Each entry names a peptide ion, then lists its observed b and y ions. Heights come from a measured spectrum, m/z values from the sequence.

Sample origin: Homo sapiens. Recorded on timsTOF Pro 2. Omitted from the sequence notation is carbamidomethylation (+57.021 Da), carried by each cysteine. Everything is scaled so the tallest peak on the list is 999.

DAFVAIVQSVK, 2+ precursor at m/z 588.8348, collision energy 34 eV
187.07 | 329 b2 / 333.21 | 280 y3
334.14 | 409 b3 / 433.21 | 300 b4
461.27 | 387 y4 / 504.25 | 248 b5
560.34 | 396 y5 / 617.33 | 171 b6
673.42 | 683 y6 / 744.46 | 999 y7
843.53 | 313 y8 / 990.60 | 97 y9

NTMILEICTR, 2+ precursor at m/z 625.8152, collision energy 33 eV
216.10 | 812 b2 / 347.14 | 70 b3
436.20 | 749 y3 / 460.22 | 492 b4
549.28 | 929 y4 / 678.32 | 882 y5
791.41 | 999 y6 / 904.49 | 624 y7
975.46 | 70 b8 / 1035.53 | 468 y8

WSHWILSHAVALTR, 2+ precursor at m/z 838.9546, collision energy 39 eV
389.25 | 271 y3 / 411.18 | 333 b3
460.29 | 269 y4 / 559.36 | 353 y5
597.26 | 213 b4 / 630.39 | 450 y6
710.34 | 439 b5 / 767.45 | 616 y7
823.42 | 428 b6 / 854.48 | 999 y8
910.46 | 148 b7 / 967.57 | 562 y9
1080.65 | 302 y10 / 1118.55 | 397 b9
1266.73 | 319 y11

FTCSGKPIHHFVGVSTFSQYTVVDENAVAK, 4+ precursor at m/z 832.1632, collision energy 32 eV
423.22 | 272 y8^2 / 472.76 | 217 y9^2
502.30 | 440 y5 / 523.28 | 26 y10^2
604.81 | 286 y11^2 / 631.34 | 196 y6
656.82 | 196 b11^2 / 668.84 | 175 y12^2
706.35 | 312 b12^2 / 712.36 | 345 y13^2
734.86 | 228 b13^2 / 746.37 | 440 y7
784.40 | 200 b14^2 / 827.91 | 189 b15^2
845.44 | 999 y8 / 878.44 | 259 b16^2
879.93 | 102 y16^2 / 944.50 | 349 y9
951.97 | 121 b17^2 / 995.49 | 140 b18^2
1007.51 | 135 y19^2 / 1028.50 | 186 b9
1045.55 | 228 y10 / 1059.51 | 375 b19^2
1141.05 | 179 b20^2 / 1191.57 | 361 b21^2
1208.62 | 184 y11 / 1241.10 | 191 b22^2

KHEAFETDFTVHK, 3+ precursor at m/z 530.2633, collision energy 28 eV
284.17 | 597 y2 / 383.24 | 749 y3
466.24 | 736 b4 / 484.29 | 624 y4
613.31 | 326 b5 / 631.36 | 444 y5
653.31 | 943 b11^2 / 662.31 | 618 y11^2
721.84 | 673 b12^2 / 742.35 | 513 b6
746.38 | 999 y6 / 847.43 | 250 y7
976.47 | 423 y8 / 1194.58 | 527 y10

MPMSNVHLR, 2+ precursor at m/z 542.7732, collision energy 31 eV
288.20 | 110 y2 / 360.14 | 490 b3
425.26 | 135 y3 / 524.33 | 331 y4
561.22 | 521 b5 / 638.37 | 460 y5
725.41 | 999 y6 / 856.45 | 705 y7
910.43 | 545 b8 / 953.50 | 423 y8

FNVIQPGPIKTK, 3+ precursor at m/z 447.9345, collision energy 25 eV
248.16 | 148 y2 / 262.12 | 198 b2
293.70 | 454 y5^2 / 361.19 | 458 b3
370.74 | 750 y7^2 / 376.26 | 464 y3
474.27 | 272 b4 / 489.34 | 330 y4
491.31 | 464 y9^2 / 540.84 | 414 y10^2
586.39 | 161 y5 / 602.33 | 336 b5
643.41 | 262 y6 / 740.47 | 999 y7
756.40 | 229 b7 / 868.53 | 222 y8
981.61 | 239 y9

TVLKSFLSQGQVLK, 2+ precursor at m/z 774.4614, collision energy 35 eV
260.20 | 819 y2 / 314.21 | 662 b3
359.27 | 833 y3 / 544.35 | 462 y5
672.40 | 291 y6 / 676.40 | 552 b6
759.44 | 999 y7 / 789.49 | 256 b7
872.52 | 427 y8 / 1004.58 | 522 b9
1019.59 | 306 y9 / 1106.62 | 452 y10
1347.80 | 331 y12 / 1401.81 | 457 b13

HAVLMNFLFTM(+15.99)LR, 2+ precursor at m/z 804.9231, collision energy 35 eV
308.17 | 668 b3 / 421.26 | 704 b4
536.29 | 615 y4 / 552.30 | 568 b5
666.34 | 384 b6 / 683.35 | 463 y5
813.41 | 321 b7 / 926.49 | 762 b8
943.51 | 263 y7 / 1057.55 | 999 y8
1073.56 | 247 b9 / 1174.61 | 552 b10
1188.59 | 258 y9 / 1301.67 | 536 y10
1400.74 | 252 y11

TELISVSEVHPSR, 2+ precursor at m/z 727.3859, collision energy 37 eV
231.10 | 726 b2 / 344.18 | 513 b3
359.20 | 639 y3 / 457.27 | 553 b4
496.26 | 506 y4 / 595.33 | 506 y5
724.37 | 280 y6 / 730.40 | 400 b7
811.41 | 759 y7 / 859.44 | 273 b8
910.47 | 666 y8 / 958.51 | 293 b9
997.51 | 999 y9 / 1095.57 | 120 b10
1110.59 | 380 y10 / 1223.67 | 426 y11

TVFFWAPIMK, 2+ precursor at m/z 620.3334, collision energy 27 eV
201.12 | 101 b2 / 278.15 | 238 y2
348.19 | 451 b3 / 488.29 | 707 y4
495.26 | 133 b4 / 559.33 | 587 y5
681.34 | 277 b5 / 745.41 | 999 y6
752.38 | 219 b6 / 849.43 | 109 b7
892.47 | 612 y7 / 1039.54 | 733 y8
1138.61 | 60 y9

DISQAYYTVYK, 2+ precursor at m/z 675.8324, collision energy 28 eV
310.18 | 674 y2 / 316.15 | 999 b3
510.29 | 504 y4 / 515.25 | 595 b5
673.36 | 290 y5 / 836.42 | 664 y6
907.46 | 290 y7 / 1035.51 | 470 y8
1122.55 | 490 y9